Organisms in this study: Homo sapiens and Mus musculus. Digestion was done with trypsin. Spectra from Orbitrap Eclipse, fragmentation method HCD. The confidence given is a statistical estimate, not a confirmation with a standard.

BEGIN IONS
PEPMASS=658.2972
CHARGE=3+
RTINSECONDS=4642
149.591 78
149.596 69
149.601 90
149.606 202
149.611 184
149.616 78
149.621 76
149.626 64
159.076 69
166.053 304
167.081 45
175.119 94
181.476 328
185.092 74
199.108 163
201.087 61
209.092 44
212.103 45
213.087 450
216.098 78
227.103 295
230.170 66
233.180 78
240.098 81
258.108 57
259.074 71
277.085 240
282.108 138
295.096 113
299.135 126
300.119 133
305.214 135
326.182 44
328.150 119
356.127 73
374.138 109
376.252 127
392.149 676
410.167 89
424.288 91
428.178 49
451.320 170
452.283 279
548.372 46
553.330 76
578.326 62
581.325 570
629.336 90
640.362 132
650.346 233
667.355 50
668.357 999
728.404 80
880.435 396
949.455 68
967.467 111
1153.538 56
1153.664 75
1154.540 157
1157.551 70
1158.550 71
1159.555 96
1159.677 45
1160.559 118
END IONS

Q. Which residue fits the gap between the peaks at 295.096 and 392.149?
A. A residue mass of 97.053, that of proline (P), matches the observed gap of 97.053.

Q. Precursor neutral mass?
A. It is 1971.870 Da, since (m/z − 1.00728) × 3 gives that value.

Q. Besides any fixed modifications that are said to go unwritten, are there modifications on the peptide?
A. Yes. Modification(s): a TMTpro tag on the N-terminus and oxidation on M15.

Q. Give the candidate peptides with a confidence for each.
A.
1. [TMTpro]-FESPDSQASAEQPEM[Oxidation] [very strong]

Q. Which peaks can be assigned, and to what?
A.
159.076 → internal AS
166.053 → y_1
167.081 → internal SP-H2O
185.092 → internal SP
199.108 → internal PE-CO
201.087 → internal AE
209.092 → internal PE-H2O
213.087 → internal PD
216.098 → internal SQ
227.103 → internal PE
240.098 → internal EQ-H2O
258.108 → internal EQ
277.085 → y_2-H2O
282.108 → internal SPD-H2O
295.096 → y_2
300.119 → internal SPD
305.214 → tag ion
328.150 → y_3-CH4SO
374.138 → y_3-H2O
392.149 → y_3
424.288 → a_1
428.178 → internal PDSQ
452.283 → b_1
553.330 → a_2
581.325 → b_2
640.362 → a_3
650.346 → b_3-H2O
668.357 → b_3
880.435 → b_5
949.455 → b_6-H2O
967.467 → b_6

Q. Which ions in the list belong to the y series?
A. y1, y2 and y3.

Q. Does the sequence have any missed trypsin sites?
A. No site was missed.

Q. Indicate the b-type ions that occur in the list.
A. b1, b2, b3, b5 and b6.